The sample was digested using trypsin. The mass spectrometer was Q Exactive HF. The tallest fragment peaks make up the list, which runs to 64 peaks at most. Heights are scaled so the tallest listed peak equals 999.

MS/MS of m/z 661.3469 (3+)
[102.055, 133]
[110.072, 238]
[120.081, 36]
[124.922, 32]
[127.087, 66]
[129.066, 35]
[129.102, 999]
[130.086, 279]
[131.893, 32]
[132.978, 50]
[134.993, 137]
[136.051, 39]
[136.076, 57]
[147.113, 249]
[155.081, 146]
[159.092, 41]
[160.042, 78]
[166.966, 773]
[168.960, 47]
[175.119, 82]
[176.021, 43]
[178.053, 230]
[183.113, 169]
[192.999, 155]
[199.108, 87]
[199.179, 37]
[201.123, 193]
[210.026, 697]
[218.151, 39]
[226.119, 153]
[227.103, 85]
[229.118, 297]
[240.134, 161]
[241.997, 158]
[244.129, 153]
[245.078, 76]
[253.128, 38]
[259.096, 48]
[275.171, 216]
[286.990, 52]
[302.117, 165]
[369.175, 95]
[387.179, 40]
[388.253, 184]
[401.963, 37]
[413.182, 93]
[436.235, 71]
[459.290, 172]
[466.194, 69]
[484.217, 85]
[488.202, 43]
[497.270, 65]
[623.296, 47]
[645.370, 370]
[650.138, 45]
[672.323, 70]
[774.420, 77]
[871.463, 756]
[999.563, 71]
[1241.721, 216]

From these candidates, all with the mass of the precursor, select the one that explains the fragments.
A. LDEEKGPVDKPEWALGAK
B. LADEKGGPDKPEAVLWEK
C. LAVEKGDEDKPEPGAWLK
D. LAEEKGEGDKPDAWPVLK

Answer A: LDEEKGPVDKPEWALGAK. The matched b and y ions number 12 for A, 1 for B, 1 for C and 1 for D.

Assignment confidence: firm, 99%
Ions assigned: {"129.102": "y1-H2O", "871.463": "y8", "645.370": "y6", "229.118": "b2", "130.086": "y1-NH3", "147.113": "y1", "275.171": "y3", "201.123": "a2", "388.253": "y4", "459.290": "y5", "102.055": "imm E", "369.175": "internal GPVD", "413.182": "internal PEW", "484.217": "internal PEWA", "774.420": "y7", "436.235": "y8 2+", "999.563": "y9", "672.323": "b6", "159.092": "imm W", "218.151": "y2"}